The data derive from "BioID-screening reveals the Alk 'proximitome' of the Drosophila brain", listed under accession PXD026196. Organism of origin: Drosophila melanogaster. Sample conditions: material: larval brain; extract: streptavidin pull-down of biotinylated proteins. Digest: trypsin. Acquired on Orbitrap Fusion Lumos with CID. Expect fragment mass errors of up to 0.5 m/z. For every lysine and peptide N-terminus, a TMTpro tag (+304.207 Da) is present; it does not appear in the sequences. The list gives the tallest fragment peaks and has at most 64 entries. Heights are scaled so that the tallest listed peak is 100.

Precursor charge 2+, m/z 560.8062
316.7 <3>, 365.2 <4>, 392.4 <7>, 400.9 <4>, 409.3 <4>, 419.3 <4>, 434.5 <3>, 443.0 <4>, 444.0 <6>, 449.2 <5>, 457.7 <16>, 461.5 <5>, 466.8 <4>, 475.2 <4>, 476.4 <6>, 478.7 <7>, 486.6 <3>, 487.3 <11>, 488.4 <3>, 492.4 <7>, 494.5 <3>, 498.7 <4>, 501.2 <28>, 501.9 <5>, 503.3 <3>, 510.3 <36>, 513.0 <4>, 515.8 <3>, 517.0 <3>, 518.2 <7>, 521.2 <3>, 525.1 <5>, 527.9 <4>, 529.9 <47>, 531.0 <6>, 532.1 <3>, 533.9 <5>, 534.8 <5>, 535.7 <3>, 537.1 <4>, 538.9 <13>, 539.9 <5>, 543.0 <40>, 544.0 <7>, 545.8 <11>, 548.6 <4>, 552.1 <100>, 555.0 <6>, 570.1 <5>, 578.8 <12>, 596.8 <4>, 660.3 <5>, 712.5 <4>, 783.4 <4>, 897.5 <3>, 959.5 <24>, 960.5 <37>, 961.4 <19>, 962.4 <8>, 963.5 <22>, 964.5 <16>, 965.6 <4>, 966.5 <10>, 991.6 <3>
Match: RGPNANST [98%]
Elemental formula: C39[13C]7H78N14[15N]2O16
Calculated mass: 1119.5957 Da
Precursor mass error: +1.9 ppm
Matched intensity: 26%
Cleavages seen: 3 of 7
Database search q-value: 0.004
Protein's organism: Drosophila melanogaster
Observed mass: 1119.598 Da
Identified fragments: 457.7 = b_6²⁺; 501.2 = b_2-NH3; 518.2 = b_2; 552.1 = prec-H2O²⁺; 660.3 = y_7; 712.5 = b_4-NH3; 783.4 = b_5-NH3; 897.5 = b_6-NH3